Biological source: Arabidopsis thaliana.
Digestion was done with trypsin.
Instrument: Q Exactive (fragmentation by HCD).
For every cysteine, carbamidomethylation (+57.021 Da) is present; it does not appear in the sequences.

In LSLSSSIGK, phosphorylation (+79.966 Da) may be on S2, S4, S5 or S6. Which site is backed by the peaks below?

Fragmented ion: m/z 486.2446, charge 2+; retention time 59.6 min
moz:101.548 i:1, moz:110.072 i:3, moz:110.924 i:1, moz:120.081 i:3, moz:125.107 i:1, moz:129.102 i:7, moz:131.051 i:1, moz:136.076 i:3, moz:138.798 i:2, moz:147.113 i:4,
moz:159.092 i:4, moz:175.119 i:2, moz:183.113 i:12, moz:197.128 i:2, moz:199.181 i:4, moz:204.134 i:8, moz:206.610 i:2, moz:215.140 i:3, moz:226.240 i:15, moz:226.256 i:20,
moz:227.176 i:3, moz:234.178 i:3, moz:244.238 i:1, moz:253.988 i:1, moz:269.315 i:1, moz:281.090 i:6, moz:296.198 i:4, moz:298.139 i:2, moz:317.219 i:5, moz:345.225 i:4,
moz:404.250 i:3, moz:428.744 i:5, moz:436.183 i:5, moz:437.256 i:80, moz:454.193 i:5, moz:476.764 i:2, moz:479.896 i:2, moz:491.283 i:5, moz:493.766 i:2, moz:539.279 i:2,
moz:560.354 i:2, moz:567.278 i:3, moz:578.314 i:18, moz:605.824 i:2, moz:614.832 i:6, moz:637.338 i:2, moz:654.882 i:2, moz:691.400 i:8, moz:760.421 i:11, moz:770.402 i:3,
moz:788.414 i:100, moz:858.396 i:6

The site that agrees with b2 at 281.090, y6 at 578.314 and y7 at 691.400 is S2 and not S4. A fit to b2 at 281.090, y6 at 578.314 and y7 at 691.400 is obtained with S2 and not with S5. Checked against b2 at 281.090, y6 at 578.314 and y7 at 691.400: S2 fits, no fit for S6. The modification is placed on S2, which gives LS(ph)LSSSIGK.

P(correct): 99%
Annotated peaks: 129.102 = y1-H2O | 147.113 = y1 | 183.113 = b2-H3PO4 | 204.134 = y2 | 281.090 = b2 | 296.198 = b3-H3PO4 | 317.219 = y3 | 404.250 = y4 | 437.256 = precursor-H3PO4²⁺ | 491.283 = y5 | 578.314 = y6 | 691.400 = y7 | 760.421 = y8-H3PO4 | 858.396 = y8